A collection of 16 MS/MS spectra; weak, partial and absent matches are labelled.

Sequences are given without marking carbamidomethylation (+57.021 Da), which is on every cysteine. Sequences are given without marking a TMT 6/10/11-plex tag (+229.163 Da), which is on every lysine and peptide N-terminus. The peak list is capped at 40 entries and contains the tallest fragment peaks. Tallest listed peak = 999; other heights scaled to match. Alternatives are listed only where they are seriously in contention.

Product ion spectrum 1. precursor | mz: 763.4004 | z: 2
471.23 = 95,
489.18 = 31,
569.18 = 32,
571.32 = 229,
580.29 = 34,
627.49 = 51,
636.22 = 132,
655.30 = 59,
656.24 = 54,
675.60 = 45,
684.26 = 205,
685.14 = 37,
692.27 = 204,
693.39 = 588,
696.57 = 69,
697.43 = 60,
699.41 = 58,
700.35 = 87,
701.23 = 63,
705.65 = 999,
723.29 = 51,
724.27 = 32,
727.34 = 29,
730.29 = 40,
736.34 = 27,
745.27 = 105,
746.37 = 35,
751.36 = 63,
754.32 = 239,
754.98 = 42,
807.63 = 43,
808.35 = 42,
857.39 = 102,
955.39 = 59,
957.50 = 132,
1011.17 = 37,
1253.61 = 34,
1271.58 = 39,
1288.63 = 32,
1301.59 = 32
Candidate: no confident match
Precursor neutral mass: 1524.786 Da

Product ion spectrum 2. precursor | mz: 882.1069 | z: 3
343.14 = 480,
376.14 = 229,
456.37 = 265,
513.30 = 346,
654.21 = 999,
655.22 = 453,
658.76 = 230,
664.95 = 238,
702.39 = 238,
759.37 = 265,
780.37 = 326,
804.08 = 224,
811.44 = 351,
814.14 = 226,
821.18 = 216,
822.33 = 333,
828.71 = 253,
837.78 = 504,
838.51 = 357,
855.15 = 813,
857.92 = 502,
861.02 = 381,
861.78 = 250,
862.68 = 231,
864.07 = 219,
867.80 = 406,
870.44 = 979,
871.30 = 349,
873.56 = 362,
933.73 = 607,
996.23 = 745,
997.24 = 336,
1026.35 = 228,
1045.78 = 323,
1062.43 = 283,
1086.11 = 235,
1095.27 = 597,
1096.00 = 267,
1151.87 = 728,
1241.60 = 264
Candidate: no reliable match
Precursor neutral mass: 2643.299 Da

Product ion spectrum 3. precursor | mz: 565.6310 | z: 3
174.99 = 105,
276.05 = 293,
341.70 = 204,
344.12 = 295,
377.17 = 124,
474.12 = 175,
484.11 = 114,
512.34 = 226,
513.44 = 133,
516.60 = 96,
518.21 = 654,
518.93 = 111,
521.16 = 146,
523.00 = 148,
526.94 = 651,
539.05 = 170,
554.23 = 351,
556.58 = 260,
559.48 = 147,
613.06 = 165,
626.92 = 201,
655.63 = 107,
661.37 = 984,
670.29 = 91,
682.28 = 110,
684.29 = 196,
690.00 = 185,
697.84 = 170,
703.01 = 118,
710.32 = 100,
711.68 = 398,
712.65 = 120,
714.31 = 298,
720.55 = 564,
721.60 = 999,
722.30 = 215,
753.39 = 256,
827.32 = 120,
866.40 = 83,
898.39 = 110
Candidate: GGPLQALTRES[+79.9663]TR
P(correct): 0.95
Other contenders: none in contention
Mods: phosphorylation on S11
Precursor error: -0.2 ppm
Protein match: Lamina-associated polypeptide 2, isoforms beta/gamma (TMPO, P42167)
Protein positions: 240-252
Precursor neutral mass: 1693.871 Da
Peak identities: 174.99 y1 +R; 276.05 y2 +T; 344.12 b2 +GG; 554.23 b4 +PL; 682.28 b5 +Q; 753.39 b6 +A; 377.17 b6²⁺; 866.40 b7 +L; 484.11 b8²⁺ +T; 626.92 b10²⁺ +RE; 474.12 y4-H3PO4; 661.37 b11-H3PO4²⁺; 711.68 b12-H3PO4²⁺; 710.32 b11²⁺ or y5-H2O

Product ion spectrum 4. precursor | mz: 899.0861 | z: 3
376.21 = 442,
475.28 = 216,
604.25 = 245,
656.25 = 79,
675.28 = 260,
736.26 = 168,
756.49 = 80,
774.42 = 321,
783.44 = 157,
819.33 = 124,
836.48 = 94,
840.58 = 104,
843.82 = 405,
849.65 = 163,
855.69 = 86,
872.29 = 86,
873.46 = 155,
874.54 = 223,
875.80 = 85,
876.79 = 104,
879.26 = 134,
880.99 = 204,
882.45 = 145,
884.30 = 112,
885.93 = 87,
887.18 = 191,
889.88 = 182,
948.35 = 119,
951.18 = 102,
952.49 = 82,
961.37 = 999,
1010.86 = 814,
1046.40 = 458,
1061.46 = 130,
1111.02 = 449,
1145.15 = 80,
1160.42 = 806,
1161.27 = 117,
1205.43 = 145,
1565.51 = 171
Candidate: M[+15.9949]DS[+79.9663]YEQEEDIDQIVAEVK
P(correct): 0.95
Other contenders: none in contention
Mods: oxidation on M1 and phosphorylation on S3
Precursor error: -0.9 ppm
Protein match: Amyloid-beta A4 precursor protein-binding family A member 1 (APBA1, Q02410)
Protein positions: 261-278
Precursor neutral mass: 2694.236 Da
Peak identities: 376.21 y1 +K; 475.28 y2 +V; 604.25 y3 +E; 675.28 y4 +A; 774.42 y5 +V; 873.46 y13²⁺; 951.18 b5; 1565.51 b10; 783.44 b10²⁺; 840.58 b11²⁺ +D; 961.37 b13²⁺ +QI; 1010.86 b14²⁺ +V; 1046.40 b15²⁺ +A; 1111.02 b16²⁺ +E; 756.49 y5-H2O; 855.69 b12-H3PO4²⁺; 952.49 b13-H2O²⁺; 1160.42 b17²⁺ or y17²⁺

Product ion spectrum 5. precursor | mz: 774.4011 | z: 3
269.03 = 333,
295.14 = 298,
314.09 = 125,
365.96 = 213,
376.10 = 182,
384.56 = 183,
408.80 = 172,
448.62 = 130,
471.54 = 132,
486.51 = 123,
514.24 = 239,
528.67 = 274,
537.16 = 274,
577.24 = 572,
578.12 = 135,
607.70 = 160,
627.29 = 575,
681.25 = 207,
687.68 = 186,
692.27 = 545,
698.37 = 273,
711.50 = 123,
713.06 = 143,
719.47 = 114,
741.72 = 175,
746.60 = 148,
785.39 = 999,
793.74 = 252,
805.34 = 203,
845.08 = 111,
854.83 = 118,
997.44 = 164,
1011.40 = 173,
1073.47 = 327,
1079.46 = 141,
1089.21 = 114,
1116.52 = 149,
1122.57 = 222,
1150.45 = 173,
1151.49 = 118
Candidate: NGILASPQS[+79.9663]APGNLDNSK
P(correct): 0.75
Other contenders: NGILAS[+79.9663]PQSAPGNLDNSK [0.20]
The site of the modification is ambiguous.
Precursor neutral mass: 2320.181 Da
Peak identities (first sequence): 376.10 y1 +K; 577.24 y3 +NS; 692.27 y4 +D; 805.34 y5 +L; 1073.47 y8 +PGN; 537.16 y8²⁺; 514.24 b3 +NGI; 627.29 b4 +L; 698.37 b5 +A; 785.39 b6 +S; 681.25 b5-NH3; 1079.46 b9-H3PO4; 1150.45 b10-H3PO4; 741.72 p-H3PO4³⁺; 578.12 y3 isotope; 1151.49 b10-H3PO4 isotope

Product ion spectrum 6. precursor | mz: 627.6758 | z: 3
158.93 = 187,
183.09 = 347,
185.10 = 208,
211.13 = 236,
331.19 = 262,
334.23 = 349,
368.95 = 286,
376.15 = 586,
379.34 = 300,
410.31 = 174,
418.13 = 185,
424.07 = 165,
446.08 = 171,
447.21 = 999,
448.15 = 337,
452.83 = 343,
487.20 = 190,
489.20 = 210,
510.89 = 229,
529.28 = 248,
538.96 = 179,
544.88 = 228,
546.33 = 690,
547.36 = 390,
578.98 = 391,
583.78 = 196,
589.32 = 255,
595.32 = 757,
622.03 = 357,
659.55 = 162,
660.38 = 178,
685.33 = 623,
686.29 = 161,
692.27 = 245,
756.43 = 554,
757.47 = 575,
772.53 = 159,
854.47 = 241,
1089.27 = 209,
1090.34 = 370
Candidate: TPTSS[+79.9663]PASSPLVAK
P(correct): 0.35
Other contenders: TPTSSPASS[+79.9663]PLVAK [0.35]; TPTS[+79.9663]SPASSPLVAK [0.15]; TPTSSPAS[+79.9663]SPLVAK [0.10]
The site of the modification is ambiguous.
Protein match: Ribosomal RNA processing protein 1 homolog B (RRP1B, Q14684)
Protein positions: 728-741
Precursor neutral mass: 1880.006 Da
Peak identities (first sequence): 376.15 y1 +K; 447.21 y2 +A; 546.33 y3 +V; 756.43 y5 +PL; 331.19 b1 +T; 529.28 b3 +PT; 685.33 b5-H3PO4; 510.89 b8-H2O²⁺; 659.55 y4 or b11-H2O²⁺; 595.32 p-H3PO4³⁺; 448.15 y2 isotope; 686.29 b5-H3PO4 isotope

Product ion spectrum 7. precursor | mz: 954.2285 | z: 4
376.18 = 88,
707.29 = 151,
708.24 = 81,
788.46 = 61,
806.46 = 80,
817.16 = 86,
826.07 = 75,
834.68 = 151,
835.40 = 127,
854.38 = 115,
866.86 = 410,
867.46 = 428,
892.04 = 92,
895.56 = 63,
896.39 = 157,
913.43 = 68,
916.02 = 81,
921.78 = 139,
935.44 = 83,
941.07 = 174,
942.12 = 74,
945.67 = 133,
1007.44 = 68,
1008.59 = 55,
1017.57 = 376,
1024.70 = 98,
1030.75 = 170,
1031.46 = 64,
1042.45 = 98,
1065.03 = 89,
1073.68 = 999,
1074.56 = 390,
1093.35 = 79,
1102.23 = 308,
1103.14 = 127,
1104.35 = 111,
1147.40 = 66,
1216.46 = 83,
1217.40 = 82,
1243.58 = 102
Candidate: unassigned
Precursor neutral mass: 3812.885 Da

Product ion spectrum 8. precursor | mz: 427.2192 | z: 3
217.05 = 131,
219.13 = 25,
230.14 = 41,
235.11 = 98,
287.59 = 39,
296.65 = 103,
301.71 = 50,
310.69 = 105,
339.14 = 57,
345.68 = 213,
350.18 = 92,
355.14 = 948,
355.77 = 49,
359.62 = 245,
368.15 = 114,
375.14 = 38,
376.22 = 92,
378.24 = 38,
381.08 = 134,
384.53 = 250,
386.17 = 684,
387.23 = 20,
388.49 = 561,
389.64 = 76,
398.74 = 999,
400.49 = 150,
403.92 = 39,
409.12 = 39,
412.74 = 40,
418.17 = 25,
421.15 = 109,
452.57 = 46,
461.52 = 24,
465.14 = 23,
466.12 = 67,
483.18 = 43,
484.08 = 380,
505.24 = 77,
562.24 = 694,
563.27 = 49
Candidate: SS[+79.9663]PHGEK
P(correct): 0.55
Other contenders: S[+79.9663]SPHGEK [0.40]
The site of the modification is ambiguous.
Protein match: Membrane-associated guanylate kinase, WW and PDZ domain-containing protein 1 (MAGI1, Q96QZ7)
Protein positions: 1282-1288
Precursor neutral mass: 1278.636 Da
Peak identities (first sequence): 376.22 y1 +K; 505.24 y2 +E; 562.24 y3 +G; 350.18 y4²⁺ +H; 398.74 y5²⁺ +P; 484.08 b2 +SS[+79.9663]; 359.62 b4²⁺ +PH; 388.49 b5²⁺ +G; 452.57 b6²⁺ +E; 386.17 b2-H3PO4; 466.12 b2-H2O; 483.18 b3-H3PO4; 310.69 b4-H3PO4²⁺; 339.14 b5-H3PO4²⁺; 403.92 b6-H3PO4²⁺; 421.15 p-H2O³⁺; 387.23 b2-H3PO4 isotope; 563.27 y3 isotope

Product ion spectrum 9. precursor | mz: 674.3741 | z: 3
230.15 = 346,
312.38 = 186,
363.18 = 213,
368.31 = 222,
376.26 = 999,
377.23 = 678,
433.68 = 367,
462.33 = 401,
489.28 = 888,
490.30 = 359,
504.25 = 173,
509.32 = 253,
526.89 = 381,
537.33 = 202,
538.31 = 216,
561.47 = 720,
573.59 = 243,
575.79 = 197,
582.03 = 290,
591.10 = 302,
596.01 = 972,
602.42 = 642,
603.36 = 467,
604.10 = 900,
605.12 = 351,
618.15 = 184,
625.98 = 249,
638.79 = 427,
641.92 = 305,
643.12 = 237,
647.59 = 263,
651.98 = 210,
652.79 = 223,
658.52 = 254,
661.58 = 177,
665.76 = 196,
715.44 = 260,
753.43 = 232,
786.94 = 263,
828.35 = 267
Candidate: GLHSELGES[+79.9663]SLILK
P(correct): 0.60
Other contenders: GLHSELGESS[+79.9663]LILK [0.35]
The site of the modification is ambiguous.
Protein match: Activin receptor type-1-like (ACVRL1, P37023)
Protein positions: 152-165
Precursor neutral mass: 2020.100 Da
Peak identities (first sequence): 376.26 y1 +K; 489.28 y2 +L; 602.42 y3 +I; 715.44 y4 +L; 537.33 b3 +GLH; 753.43 b5 +SE; 433.68 b6²⁺ +L; 462.33 b7²⁺ +G; 526.89 b8²⁺ +E; 625.98 y9-H2O²⁺; 561.47 b9-H3PO4²⁺; 661.58 b11-H3PO4²⁺; 509.32 a3; 641.92 p-H3PO4³⁺; 490.30 y2 isotope

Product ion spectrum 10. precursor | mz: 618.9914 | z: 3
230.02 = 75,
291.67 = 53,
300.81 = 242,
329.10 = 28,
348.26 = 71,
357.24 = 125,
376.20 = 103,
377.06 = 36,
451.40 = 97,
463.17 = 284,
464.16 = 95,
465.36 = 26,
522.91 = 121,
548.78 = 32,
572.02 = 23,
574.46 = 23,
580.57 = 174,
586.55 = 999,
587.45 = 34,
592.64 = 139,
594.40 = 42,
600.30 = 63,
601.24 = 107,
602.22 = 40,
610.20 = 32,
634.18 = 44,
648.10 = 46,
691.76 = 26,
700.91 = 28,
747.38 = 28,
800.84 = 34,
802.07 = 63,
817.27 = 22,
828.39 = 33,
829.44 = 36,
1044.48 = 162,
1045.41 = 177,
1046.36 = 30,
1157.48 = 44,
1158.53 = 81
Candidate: TESSLS[+79.9663]LDIHSK
P(correct): 0.90
Other contenders: none in contention
Mods: phosphorylation on S6
Precursor error: -1.0 ppm
Protein match: Signal-induced proliferation-associated 1-like protein 1 (SIPA1L1, O43166)
Protein positions: 1388-1399
Precursor neutral mass: 1853.952 Da
Peak identities: 376.20 y1 +K; 463.17 y2 +S; 600.30 y3 +H; 300.81 y3²⁺; 357.24 y4²⁺ +I; 828.39 y5 +D; 634.18 b4; 747.38 b5 +L; 1044.48 b8-H3PO4; 522.91 b8-H3PO4²⁺; 1157.48 b9-H3PO4; 648.10 b10-H3PO4²⁺; 691.76 b11-H3PO4²⁺; 586.55 p-H3PO4³⁺; 377.06 y1 isotope; 464.16 y2 isotope

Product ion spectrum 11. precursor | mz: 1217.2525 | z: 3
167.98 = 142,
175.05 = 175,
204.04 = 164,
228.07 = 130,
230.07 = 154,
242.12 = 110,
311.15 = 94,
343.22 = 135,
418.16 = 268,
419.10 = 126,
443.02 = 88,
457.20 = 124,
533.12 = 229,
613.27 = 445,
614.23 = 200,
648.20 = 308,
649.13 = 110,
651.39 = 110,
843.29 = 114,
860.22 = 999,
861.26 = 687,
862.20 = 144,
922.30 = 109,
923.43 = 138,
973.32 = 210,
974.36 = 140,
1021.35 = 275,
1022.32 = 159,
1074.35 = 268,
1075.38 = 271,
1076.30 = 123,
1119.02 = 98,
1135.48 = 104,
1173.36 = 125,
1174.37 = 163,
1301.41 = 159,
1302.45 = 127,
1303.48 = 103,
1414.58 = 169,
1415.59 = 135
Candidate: INSS[+79.9663]PNVNTTASGVEDLNIIQVTIPDDDNER
P(correct): 0.80
Other contenders: INS[+79.9663]SPNVNTTASGVEDLNIIQVTIPDDDNER [0.20]
The site of the modification is ambiguous.
Protein match: General transcription factor II-I (GTF2I, P78347)
Protein positions: 828-858
Precursor neutral mass: 3648.736 Da
Peak identities (first sequence): 175.05 y1 +R; 418.16 y3 +NE; 533.12 y4 +D; 648.20 y5 +D; 860.22 y7 +PD; 973.32 y8 +I; 1074.35 y9 +T; 1173.36 y10 +V; 1301.41 y11 +Q; 651.39 y11²⁺; 1414.58 y12 +I; 343.22 b1 +I; 457.20 b2 +N; 922.30 b6; 1021.35 b7 +V; 1135.48 b8 +N; 1119.02 b19²⁺; 843.29 y7-NH3; 613.27 b4-H3PO4; 923.43 b7-H3PO4; 614.23 b4-H3PO4 isotope; 649.13 y5 isotope; 861.26 y7 isotope; 974.36 y8 isotope; 1022.32 b7 isotope; 1302.45 y11 isotope; 1415.59 y12 isotope

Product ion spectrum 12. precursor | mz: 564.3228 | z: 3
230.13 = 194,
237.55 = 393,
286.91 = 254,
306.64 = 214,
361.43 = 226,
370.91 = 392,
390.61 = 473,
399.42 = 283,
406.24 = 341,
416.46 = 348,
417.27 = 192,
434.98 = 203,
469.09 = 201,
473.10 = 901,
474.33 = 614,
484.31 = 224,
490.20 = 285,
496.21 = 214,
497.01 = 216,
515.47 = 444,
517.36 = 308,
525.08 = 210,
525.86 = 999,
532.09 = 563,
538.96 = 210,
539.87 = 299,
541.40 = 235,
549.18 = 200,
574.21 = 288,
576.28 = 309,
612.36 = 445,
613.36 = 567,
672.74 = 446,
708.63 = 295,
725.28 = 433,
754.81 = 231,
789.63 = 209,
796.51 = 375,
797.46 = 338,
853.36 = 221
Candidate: TPLALAGS[+79.9663]PTPK
P(correct): 0.95
Other contenders: none in contention
Mods: phosphorylation on S8
Precursor error: -0.4 ppm
Protein match: Protein Wiz (WIZ, O95785)
Protein positions: 989-1000
Precursor neutral mass: 1689.947 Da
Peak identities: 473.10 y2 +PK; 574.21 y3 +T; 576.28 y9²⁺; 541.40 b3 +TPL; 612.36 b4 +A; 725.28 b5 +L; 796.51 b6 +A; 853.36 b7 +G; 434.98 y7-H3PO4²⁺; 532.09 p-H3PO4³⁺

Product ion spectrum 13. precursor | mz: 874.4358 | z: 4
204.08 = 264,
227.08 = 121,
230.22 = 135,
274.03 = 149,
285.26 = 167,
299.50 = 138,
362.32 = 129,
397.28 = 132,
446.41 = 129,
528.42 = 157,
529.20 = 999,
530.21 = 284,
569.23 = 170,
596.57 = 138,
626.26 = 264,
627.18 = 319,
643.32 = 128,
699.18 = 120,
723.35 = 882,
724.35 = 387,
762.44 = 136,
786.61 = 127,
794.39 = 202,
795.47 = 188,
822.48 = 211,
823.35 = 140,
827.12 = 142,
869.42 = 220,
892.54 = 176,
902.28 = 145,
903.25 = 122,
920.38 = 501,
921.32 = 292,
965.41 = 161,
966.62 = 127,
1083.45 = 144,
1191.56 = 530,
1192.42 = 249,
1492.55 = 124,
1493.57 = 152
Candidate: unassigned
Precursor neutral mass: 3493.714 Da

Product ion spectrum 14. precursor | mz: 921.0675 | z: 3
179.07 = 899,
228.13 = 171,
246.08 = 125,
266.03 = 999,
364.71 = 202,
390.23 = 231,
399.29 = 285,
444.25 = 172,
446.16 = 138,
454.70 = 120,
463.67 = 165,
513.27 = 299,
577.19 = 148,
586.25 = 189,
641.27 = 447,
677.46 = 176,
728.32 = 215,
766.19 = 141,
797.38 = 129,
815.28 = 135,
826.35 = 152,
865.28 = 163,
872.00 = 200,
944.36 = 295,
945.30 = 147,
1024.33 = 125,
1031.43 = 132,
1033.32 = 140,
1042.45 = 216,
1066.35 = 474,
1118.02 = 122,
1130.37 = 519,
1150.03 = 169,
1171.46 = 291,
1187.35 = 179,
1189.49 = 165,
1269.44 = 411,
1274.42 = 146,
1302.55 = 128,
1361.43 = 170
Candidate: TLS[+79.9663]QSSESGTLSSGPPGHTM[+15.9949]EVSC
P(correct): 0.80
Other contenders: TLSQS[+79.9663]SESGTLSSGPPGHTM[+15.9949]EVSC [0.15]
The site of the modification is ambiguous.
Protein match: Protein NDRG2 (NDRG2, Q9UN36)
Protein positions: 348-371
Precursor neutral mass: 2760.181 Da
Peak identities (first sequence): 179.07 y1 +C; 266.03 y2 +S; 641.27 y5 +M[+15.9949]EV; 1033.32 y9; 1130.37 y10 +P; 1187.35 y11 +G; 1274.42 y12 +S; 1361.43 y13 +S; 444.25 b2 +TL; 826.35 b5 +S[+79.9663]QS; 1042.45 b7 +SE; 865.28 b15²⁺; 513.27 b3-H3PO4; 728.32 b5-H3PO4; 815.28 b6-H3PO4; 944.36 b7-H3PO4; 1024.33 b7-H2O; 1031.43 b8-H3PO4; 1189.49 b10-H3PO4; 1269.44 b10-H2O; 1302.55 b11-H3PO4; 1150.03 b21-H3PO4²⁺; 945.30 b7-H3PO4 isotope

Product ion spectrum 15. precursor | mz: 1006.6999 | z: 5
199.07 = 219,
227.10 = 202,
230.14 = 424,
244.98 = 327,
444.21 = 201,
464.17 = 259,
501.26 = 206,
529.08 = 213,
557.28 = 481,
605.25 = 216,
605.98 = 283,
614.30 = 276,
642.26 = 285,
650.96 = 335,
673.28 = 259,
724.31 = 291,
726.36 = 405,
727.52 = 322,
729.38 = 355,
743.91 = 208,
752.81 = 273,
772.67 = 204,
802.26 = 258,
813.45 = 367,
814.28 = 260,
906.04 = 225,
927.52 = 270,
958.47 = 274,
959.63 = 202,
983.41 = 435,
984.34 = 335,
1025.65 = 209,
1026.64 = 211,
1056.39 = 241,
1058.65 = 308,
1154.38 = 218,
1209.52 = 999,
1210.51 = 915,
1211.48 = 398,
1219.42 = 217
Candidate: not identified
Precursor neutral mass: 5028.463 Da

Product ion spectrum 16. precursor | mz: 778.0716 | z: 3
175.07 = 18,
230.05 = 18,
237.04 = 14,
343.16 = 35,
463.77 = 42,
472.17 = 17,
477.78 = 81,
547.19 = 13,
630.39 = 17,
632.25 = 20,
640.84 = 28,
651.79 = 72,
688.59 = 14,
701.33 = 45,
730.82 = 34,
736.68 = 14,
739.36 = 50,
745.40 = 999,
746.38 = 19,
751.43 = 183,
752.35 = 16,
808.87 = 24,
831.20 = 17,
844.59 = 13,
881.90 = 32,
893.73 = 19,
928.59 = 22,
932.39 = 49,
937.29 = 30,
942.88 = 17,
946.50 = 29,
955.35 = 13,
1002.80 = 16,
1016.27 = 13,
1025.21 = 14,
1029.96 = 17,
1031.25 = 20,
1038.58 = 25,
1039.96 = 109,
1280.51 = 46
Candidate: LETGAPRPPAT[+79.9663]VTNAVSWR
P(correct): 0.95
Other contenders: none in contention
Mods: phosphorylation on T11
Precursor error: -0.4 ppm
Protein match: AP-1 complex subunit mu-1 (AP1M1, Q9BXS5)
Protein positions: 142-160
Precursor neutral mass: 2331.193 Da
Peak identities: 932.39 y8; 477.78 b7²⁺; 632.25 y11-H2O²⁺; 1280.51 y12-H3PO4; 640.84 y12-H3PO4²⁺; 881.90 y17-H3PO4²⁺; 946.50 y18-H3PO4²⁺; 651.79 b11-H3PO4²⁺; 751.43 b13-H3PO4²⁺; 808.87 b14-H3PO4²⁺; 745.40 p-H3PO4³⁺

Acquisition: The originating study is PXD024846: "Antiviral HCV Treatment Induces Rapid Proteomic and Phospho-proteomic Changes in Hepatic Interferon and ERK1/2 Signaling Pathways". The origin of the sample is Homo sapiens. Instrument used: Orbitrap Fusion. MS2 resolution: low (0.5 m/z tolerance).